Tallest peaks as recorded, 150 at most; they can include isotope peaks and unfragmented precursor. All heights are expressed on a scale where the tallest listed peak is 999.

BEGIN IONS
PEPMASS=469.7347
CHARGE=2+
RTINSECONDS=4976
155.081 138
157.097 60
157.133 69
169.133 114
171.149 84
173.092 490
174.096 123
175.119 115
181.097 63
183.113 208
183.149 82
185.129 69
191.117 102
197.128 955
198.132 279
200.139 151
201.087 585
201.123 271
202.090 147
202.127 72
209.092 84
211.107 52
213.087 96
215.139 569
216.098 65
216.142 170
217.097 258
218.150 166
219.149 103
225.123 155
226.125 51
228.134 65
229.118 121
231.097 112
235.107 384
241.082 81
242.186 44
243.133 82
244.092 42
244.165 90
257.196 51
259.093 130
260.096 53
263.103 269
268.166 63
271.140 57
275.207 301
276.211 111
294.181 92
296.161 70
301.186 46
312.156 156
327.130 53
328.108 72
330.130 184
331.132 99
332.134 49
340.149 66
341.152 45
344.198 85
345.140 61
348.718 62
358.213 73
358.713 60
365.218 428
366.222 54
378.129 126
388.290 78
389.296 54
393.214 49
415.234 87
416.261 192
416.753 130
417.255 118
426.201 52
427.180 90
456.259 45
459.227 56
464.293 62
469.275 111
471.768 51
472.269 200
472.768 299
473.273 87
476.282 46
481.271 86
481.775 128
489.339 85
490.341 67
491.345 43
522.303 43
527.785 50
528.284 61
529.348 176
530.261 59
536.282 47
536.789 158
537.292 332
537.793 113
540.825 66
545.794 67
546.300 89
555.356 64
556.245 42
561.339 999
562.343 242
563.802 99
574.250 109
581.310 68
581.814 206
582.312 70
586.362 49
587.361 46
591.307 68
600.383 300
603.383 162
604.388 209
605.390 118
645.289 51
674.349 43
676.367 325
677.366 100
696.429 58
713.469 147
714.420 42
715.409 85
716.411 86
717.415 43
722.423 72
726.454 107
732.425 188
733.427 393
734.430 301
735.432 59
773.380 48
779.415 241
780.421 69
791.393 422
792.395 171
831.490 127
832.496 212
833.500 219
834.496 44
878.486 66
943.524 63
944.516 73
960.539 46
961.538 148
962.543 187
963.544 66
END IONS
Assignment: FDDPVFAK
Chance of being right: 99%
Calculated monoisotopic mass: 937.4545 Da | Precursor error: +0.3 ppm | Intensity explained: 24% | Bonds covered: 5 of 7 | Observed mass: 937.455 Da | Peptide ends: one end was not made by the enzyme | Residues the ladder does not order: P4-V5, A7-K8
Peak assignments: 561.339 y5, 365.218 y3, 791.393 y7, 235.107 a2, 676.367 y6, 201.123 y2-NH3, 263.103 b2, 562.343 y5 13C, 792.395 y7 13C, 218.150 y2, 312.156 internal DPV, 200.139 y2-H2O, 378.129 b3, 574.250 b5, 677.366 y6 13C, 427.180 internal DDPV, 415.234 internal PVFA, 344.198 internal PVF, 202.127 y2-NH3 13C, 459.227 internal DPVF, 366.222 y3 13C, 773.380 y7-H2O, 556.245 b5-H2O

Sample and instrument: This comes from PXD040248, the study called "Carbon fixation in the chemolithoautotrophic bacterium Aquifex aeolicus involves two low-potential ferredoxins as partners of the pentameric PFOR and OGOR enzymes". The sample analysed here came from Aquifex aeolicus. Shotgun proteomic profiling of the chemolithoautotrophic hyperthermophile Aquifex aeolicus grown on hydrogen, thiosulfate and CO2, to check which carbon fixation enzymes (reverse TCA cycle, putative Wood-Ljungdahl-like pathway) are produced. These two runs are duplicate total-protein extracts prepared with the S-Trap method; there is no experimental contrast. Experimental condition: strain: VF5; material: cells; medium: SME mineral medium with thiosulfate under H2/CO2; time: late exponential phase; extract: total protein extract (5% SDS), S-Trap digestion. Enzymatic digestion was performed using trypsin. Fragmentation by HCD; spectra measured on Q Exactive.